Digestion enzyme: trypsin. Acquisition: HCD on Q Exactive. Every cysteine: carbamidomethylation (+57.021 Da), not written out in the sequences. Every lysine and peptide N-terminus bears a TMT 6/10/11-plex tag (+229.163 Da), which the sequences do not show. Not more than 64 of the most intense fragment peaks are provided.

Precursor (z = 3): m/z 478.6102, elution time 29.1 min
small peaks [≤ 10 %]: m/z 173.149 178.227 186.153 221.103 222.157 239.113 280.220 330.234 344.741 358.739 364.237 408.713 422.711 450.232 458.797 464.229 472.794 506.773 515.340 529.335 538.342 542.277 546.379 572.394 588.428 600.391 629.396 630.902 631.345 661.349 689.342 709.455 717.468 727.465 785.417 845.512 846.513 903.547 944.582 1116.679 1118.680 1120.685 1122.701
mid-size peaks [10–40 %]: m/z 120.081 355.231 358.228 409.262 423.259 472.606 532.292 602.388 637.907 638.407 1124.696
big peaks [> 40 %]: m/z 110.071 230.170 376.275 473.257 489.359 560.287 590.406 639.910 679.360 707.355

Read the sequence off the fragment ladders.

The precursor at m/z 478.6102, charge 3+, has a neutral mass of 1432.809 Da.

y ladder from the C-terminus, baseline water + proton = 19.018:
y1 376.275: +357.257 = K(+229.16)
y2 489.359: +113.084 = L/I
y3 590.406: +101.047 = T
y4 727.465: +137.059 = H
Taking the last y ion from MH+ leaves 706.35 = a gap, not read here

With a proton (1.007) as the starting point, the b ladder from the N-terminus reads:
b1 358.228: +357.221 = Q with the terminal +229.16
b2 473.257: +115.029 = D
b3 560.287: +87.030 = S
b4 707.355: +147.068 = F

The peptide assignment is QDSFHTLK, for which the calculated mass is 1432.808 Da. The mass differences alone cannot distinguish L from I.

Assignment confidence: 0.99
Fragment assignments: 376.275: y1, 489.359: y2, 590.406: y3, 727.465: y4, 364.237: y4^2+, 358.228: b1, 473.257: b2, 560.287: b3, 707.355: b4, 422.711: b5^2+, 572.394: y3-H2O, 709.455: y4-H2O, 355.231: y4-H2O^2+, 542.277: b3-H2O, 689.342: b4-H2O, 464.229: b6-H2O^2+, 330.234: a1, 532.292: a3, 679.360: a4, 472.606: precursor-H2O^3+, 221.103: internal HT-H2O, 239.113: internal HT, 110.071: imm. H, 120.081: imm. F, 230.170: tag ion